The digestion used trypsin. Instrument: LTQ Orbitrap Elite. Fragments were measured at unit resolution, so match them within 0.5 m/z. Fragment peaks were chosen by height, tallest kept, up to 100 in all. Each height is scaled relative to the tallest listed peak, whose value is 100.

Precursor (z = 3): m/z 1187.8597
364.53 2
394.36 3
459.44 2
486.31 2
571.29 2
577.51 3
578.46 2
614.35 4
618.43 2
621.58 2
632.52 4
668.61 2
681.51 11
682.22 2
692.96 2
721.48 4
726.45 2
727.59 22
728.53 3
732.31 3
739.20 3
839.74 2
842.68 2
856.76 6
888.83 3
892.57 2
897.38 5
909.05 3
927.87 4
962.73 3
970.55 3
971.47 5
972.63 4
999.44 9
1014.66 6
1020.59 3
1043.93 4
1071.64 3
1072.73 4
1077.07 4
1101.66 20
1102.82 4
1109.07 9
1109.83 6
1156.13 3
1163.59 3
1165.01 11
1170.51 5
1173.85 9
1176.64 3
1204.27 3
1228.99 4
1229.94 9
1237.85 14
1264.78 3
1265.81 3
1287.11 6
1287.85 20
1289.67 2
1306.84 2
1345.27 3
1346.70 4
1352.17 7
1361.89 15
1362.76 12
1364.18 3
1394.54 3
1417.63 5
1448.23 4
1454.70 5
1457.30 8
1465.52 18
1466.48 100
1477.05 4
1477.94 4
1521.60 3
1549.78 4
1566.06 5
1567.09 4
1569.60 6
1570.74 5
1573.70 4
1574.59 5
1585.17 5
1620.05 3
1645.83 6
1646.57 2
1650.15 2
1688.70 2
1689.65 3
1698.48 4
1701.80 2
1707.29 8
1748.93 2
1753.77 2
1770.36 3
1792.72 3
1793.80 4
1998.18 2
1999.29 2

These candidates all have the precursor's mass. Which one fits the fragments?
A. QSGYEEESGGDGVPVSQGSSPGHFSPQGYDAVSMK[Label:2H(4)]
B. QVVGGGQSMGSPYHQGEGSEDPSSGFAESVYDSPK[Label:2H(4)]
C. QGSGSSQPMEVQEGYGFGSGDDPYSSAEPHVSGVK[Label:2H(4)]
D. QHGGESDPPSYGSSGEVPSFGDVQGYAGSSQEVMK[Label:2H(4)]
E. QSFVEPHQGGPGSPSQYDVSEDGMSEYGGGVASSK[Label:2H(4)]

QGSGSSQPMEVQEGYGFGSGDDPYSSAEPHVSGVK[Label:2H(4)], option C. Count the b and y ions that match: 2 for A, 4 for B, 27 for C, 8 for D and 11 for E.

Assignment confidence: 99%
Peak annotations: 394.36 [y4]; 486.31 [b6-H2O]; 614.35 [b7-H2O]; 632.52 [b7]; 681.51 [y13^2]; 727.59 [y7]; 728.53 [y7 isotope]; 970.55 [y19^2]; 971.47 [b10-H2O]; 972.63 [b10-H2O isotope]; 999.44 [y20^2]; 1014.66 [y10]; 1101.66 [y11]; 1102.82 [y11 isotope]; 1109.07 [y22^2]; 1165.01 [y23-H2O^2 or y23-NH3^2]; 1173.85 [y23^2]; 1237.85 [y24^2]; 1264.78 [y12]; 1265.81 [y12 isotope]; 1361.89 [y13]; 1362.76 [y13 isotope]; 1465.52 [y28^2]